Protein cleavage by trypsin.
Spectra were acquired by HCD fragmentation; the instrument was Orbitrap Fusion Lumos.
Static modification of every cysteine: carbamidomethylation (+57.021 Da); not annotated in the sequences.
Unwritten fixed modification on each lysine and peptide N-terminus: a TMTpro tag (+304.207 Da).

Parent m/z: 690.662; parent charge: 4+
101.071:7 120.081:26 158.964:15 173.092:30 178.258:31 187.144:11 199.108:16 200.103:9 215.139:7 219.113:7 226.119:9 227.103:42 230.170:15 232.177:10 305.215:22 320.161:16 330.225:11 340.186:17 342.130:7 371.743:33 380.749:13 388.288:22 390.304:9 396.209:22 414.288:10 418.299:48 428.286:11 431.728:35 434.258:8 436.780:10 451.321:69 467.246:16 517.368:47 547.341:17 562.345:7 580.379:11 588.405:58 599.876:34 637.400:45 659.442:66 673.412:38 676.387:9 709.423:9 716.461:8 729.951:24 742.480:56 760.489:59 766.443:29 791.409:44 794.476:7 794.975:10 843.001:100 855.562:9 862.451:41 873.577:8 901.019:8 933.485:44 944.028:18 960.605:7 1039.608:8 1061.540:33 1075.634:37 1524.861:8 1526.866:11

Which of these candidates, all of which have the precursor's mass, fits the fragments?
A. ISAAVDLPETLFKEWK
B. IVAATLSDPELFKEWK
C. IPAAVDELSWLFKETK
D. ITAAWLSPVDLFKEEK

(B)

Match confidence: firm, 99%
Peak assignments: imm. F = 120.081 | int AT = 173.092 | int TL-CO = 187.144 | int PE-CO = 199.108 | int TL = 215.139 | int PE = 227.103 | tag ion = 305.215 | int PEL = 340.186 | int DPE = 342.130 | a1 = 390.304 | b1 = 418.299 | y1 = 451.321 | b2 = 517.368 | int FK = 580.379 | b3 = 588.405 | y4++ = 599.876 | y2 = 637.400 | b4 = 659.442 | y5++ = 673.412 | int FKE = 709.423 | y6++ = 729.951 | b5-H2O = 742.480 | b5 = 760.489 | y3 = 766.443 | y7++ = 794.476 | y7++ isotope = 794.975 | y8++ = 843.001 | b6-H2O = 855.562 | b6 = 873.577 | y10++ = 944.028 | b7 = 960.605 | b8 = 1075.634